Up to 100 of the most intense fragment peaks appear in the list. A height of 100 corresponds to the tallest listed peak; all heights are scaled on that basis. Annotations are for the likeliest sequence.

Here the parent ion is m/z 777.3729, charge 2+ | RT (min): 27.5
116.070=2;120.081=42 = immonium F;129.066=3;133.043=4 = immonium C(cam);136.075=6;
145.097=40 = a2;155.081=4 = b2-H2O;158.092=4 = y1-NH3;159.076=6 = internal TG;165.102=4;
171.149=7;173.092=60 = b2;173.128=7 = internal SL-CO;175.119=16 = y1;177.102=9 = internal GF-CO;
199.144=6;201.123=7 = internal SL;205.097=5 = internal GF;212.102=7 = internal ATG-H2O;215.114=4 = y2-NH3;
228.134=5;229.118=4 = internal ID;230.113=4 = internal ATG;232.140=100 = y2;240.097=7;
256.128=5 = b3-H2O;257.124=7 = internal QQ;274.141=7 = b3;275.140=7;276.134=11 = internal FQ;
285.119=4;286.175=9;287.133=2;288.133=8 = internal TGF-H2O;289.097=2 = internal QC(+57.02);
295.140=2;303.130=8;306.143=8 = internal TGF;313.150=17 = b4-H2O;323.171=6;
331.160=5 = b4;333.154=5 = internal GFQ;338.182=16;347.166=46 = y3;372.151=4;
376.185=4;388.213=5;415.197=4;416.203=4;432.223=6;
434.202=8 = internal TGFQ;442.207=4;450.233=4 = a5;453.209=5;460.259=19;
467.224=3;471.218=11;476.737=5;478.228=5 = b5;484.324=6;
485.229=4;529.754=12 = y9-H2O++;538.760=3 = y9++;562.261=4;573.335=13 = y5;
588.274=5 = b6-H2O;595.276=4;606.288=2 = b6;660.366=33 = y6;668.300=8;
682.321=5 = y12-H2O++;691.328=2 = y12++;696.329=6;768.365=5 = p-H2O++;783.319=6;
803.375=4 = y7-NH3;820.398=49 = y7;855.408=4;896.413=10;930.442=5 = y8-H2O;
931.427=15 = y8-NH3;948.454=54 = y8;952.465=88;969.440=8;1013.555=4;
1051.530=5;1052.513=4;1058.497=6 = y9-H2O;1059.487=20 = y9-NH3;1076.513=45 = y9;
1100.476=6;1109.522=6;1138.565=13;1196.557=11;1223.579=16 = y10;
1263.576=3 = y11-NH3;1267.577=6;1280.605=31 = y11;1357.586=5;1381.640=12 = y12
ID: TATGFQQC(+57.02)SLIDGR
Match confidence: 99%
Elemental formula: C64H104N20O23S; Calculated monoisotopic mass: 1552.7304 Da; Explained intensity: 68%; Source protein: Delta and Notch-like epidermal growth factor-related receptor (DNER, Q8NFT8); Organism: Homo sapiens; Measured neutral mass: 1552.731 Da
Probably mixed in: VVEQMC(+57.02)ITQYER, 2+, precursor 778.37. Ions: b2 at 199.144, y3 at 467.224, y5 at 696.329, y7 at 969.440, y10 at 1357.586

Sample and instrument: Species: Homo sapiens. Peptides were fragmented with HCD.